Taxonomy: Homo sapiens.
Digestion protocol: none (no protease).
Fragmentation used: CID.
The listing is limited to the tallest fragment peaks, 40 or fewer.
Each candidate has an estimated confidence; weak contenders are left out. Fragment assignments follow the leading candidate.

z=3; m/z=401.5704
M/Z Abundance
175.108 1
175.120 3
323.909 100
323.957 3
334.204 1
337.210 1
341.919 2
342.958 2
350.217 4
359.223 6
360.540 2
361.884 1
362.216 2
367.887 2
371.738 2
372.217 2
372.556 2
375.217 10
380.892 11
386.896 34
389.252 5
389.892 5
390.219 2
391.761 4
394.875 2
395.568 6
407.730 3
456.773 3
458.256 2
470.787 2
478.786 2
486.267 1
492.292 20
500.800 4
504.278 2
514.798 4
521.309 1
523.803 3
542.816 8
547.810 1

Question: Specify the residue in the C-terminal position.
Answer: R, arginine.

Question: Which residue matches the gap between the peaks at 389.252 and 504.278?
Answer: The gap is 115.026, which matches aspartate (D), residue mass 115.027.

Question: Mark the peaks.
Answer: y1 at 175.120 | y3 at 389.252 | y4 at 504.278 | y8++ at 500.800 | y8+++ at 334.204 | y9+++ at 367.887 | b6++ at 350.217 | b7++ at 407.730 | b8++ at 458.256 | b9++ at 514.798 | y4-H2O at 486.267 | y7-NH3++ at 456.773 | y8-NH3++ at 492.292 | y9-NH3++ at 542.816 | a2 at 175.108 | precursor-H2O+++ at 395.568

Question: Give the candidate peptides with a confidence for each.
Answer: TTARIRDTLR - 99%